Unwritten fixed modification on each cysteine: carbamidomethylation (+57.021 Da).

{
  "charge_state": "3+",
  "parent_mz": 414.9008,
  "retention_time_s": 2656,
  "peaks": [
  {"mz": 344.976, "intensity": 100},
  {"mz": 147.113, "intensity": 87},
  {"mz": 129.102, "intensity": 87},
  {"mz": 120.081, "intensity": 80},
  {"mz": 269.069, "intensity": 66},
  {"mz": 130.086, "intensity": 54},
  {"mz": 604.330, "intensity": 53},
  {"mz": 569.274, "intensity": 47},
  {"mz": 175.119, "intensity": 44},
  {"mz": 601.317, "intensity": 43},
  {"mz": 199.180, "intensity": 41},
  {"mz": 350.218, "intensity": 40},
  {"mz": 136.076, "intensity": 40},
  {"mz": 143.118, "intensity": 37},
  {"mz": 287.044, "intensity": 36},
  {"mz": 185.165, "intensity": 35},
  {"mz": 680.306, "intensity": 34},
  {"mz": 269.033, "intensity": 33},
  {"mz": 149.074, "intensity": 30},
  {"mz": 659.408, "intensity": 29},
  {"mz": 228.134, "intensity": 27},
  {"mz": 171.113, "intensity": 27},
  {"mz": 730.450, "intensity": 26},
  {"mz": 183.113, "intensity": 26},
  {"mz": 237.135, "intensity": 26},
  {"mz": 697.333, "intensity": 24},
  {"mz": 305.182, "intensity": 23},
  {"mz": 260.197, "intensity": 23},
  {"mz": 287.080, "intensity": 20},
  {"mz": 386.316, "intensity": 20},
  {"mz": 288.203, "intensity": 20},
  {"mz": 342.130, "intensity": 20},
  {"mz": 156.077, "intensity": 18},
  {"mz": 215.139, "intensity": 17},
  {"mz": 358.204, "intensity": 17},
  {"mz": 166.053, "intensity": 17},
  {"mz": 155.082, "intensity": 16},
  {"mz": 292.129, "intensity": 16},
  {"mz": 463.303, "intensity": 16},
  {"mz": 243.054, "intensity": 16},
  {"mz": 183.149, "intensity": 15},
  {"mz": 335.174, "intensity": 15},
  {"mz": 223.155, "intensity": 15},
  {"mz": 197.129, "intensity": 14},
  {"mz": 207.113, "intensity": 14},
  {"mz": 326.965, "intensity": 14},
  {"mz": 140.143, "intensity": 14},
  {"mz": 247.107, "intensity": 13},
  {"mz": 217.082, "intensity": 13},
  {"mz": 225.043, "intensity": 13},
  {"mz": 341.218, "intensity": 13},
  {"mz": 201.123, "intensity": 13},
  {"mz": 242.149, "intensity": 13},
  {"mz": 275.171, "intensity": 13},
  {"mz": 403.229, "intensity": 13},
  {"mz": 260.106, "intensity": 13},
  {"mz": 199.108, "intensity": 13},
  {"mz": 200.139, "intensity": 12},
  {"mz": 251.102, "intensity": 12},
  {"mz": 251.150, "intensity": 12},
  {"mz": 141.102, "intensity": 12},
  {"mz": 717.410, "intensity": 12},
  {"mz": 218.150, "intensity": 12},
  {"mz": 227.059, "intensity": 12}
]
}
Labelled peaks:
147.113	y1 +K
218.150	y2 +A
305.182	y3 +S
350.218	b3 +IVH
463.303	b4 +I
129.102	y1-H2O
130.086	y1-NH3
200.139	y2-H2O
201.123	y2-NH3
185.165	a2
Candidate peptides: {"IVHILNM(ox)TSAK": "99%"}
Formula: C54H95N15O16S
Monoisotopic mass: 1241.6802 Da
Backbone bonds with an ion: 5 of 10
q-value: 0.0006
Protein's organism: Homo sapiens
Precursor neutral mass: 1241.681 Da
Order not fixed by the main ion series: I1-H3, L5-T8
Likely co-fragmented peptide: VAGLLTQK (2+, m/z 415.26): b2 171.113, b3 228.134, y2 275.171, b4 341.218, y6 659.408, y7 730.450

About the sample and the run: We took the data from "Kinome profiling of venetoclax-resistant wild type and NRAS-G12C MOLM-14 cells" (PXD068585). Biological source: Homo sapiens. The sample: strain: MOLM-14; material: cells; genotype: NRAS G12C; extract: multiplexed kinase inhibitor bead enrichment. Proteolysis: trypsin. MS instrument: Q Exactive HF | fragmentation: HCD.